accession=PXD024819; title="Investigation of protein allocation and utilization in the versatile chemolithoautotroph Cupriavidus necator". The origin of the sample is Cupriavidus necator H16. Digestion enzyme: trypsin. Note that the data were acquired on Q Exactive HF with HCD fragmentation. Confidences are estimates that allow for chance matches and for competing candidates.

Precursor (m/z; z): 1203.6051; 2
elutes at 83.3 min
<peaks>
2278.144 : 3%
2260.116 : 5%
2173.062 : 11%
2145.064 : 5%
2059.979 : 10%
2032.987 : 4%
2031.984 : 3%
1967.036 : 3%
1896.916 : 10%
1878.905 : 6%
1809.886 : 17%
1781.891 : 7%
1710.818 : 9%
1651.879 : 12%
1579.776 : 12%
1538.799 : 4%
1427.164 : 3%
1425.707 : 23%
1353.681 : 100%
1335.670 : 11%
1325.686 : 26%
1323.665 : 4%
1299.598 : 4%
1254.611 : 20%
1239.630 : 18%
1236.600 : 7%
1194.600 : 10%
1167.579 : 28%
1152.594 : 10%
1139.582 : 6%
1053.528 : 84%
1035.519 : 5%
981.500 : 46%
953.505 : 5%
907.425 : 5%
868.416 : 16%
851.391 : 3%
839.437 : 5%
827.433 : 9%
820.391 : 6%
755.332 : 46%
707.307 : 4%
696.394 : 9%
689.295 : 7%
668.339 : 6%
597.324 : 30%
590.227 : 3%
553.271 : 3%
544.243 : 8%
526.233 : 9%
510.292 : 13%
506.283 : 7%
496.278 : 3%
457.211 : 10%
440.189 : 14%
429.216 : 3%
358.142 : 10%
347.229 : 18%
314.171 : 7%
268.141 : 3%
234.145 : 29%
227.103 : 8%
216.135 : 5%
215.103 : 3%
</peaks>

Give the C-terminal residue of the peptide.
K = lysine.

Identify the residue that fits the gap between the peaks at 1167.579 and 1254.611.
A difference of 87.032 is observed; it matches serine (S), residue mass 87.032.

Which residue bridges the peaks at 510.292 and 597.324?
With a residue mass of 87.032, serine (S) matches the gap of 87.032.

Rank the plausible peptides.
[Gln->pyro-Glu]-QRGDLSDLIWSVPEMVSYLSK - very strong

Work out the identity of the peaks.
y_2 at 234.145, y_3 at 347.229, y_4 at 510.292, y_5 at 597.324, y_6 at 696.394, y_7 at 827.433, y_9 at 1053.528, y_10 at 1152.594, y_11 at 1239.630, y_12 at 1425.707, y_13 at 1538.799, y_14 at 1651.879, y_17 at 1967.036, b_2 at 268.141, b_4 at 440.189, b_5 at 553.271, b_7 at 755.332, b_8 at 868.416, b_9 at 981.500, b_10 at 1167.579, b_11 at 1254.611, b_12 at 1353.681, b_14 at 1579.776, b_15 at 1710.818, b_16 at 1809.886, b_17 at 1896.916, b_18 at 2059.979, b_19 at 2173.062, y_2-H2O at 216.135, y_9-H2O at 1035.519, y_20-NH3 at 2278.144, y_20-NH3++ at 1139.582, b_8-NH3 at 851.391, b_11-H2O at 1236.600, b_12-H2O at 1335.670, b_12-H2O++ at 668.339, b_17-H2O at 1878.905, a_9 at 953.505, a_12 at 1325.686, a_16 at 1781.891, a_18 at 2031.984, a_19 at 2145.064, precursor-H2O++ at 1194.600, internal-PE at 227.103, internal-PEM at 358.142, internal-VPEM at 457.211, internal-PEMVS at 544.243, internal-PEMVSY at 707.307, a_18 isotope at 2032.987

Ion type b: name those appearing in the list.
b2, b4, b5, b7, b8, b9, b10, b11, b12, b14, b15, b16, b17, b18 and b19.

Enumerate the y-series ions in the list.
y2, y3, y4, y5, y6, y7, y9, y10, y11, y12, y13, y14 and y17.